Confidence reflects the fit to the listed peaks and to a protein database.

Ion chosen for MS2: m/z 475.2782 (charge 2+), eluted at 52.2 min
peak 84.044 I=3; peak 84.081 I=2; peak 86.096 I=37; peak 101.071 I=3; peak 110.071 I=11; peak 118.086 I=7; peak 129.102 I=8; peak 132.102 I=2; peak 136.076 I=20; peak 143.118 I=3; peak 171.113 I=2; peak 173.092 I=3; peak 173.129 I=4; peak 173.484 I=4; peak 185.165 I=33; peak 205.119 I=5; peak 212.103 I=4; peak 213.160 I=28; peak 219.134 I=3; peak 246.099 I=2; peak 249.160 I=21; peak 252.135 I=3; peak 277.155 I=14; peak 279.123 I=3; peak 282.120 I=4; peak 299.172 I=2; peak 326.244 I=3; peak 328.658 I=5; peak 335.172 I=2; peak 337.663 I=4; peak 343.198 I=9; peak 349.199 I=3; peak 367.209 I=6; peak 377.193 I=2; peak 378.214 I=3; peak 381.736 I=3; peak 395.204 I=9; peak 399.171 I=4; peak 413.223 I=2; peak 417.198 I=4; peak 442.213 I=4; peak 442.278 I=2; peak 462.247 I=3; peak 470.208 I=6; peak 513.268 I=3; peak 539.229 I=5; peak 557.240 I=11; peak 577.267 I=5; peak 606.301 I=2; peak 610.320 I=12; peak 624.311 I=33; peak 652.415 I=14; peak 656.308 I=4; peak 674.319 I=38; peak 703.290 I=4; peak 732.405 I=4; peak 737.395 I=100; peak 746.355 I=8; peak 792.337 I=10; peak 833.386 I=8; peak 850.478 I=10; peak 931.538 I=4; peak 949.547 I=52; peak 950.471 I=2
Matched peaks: imm. L/I at 86.096; imm. H at 110.071; y1+ at 132.102; internal IG-CO at 143.118; internal IG at 171.113; a2+ at 185.165; internal PN at 212.103; b2+ at 213.160; internal GSH at 282.120; b3+ at 326.244; y3+ at 343.198; internal IGSH at 395.204; y4-H2O+ at 462.247; y6-H2O+ at 606.301; y6+ at 624.311; y7+ at 737.395; y8+ at 850.478; precursor+ at 949.547
Candidate: VLIGSHPNL (near certain, 99%)
Molecular formula: C43H72N12O12; Calculated monoisotopic mass: 948.5393 Da; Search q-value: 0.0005; Protein: Oxidative stress-induced growth inhibitor 2 (OSGIN2, Q9Y236); Protein positions: 411-419; Order not shown by the fragments: G4-H6, P7-N8

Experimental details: Sample organism: Homo sapiens. Recorded for this sample: run type: fraction series; strain: SK-N-MC expressing HLA-A*02:01; material: cells; health: Ewing sarcoma; treatment: untreated; extract: HLA class I peptides (bb7.2 immunoprecipitation); fraction: 9. Was there a digestion step? No, the peptides were measured without protease treatment. MS instrument: Orbitrap Fusion.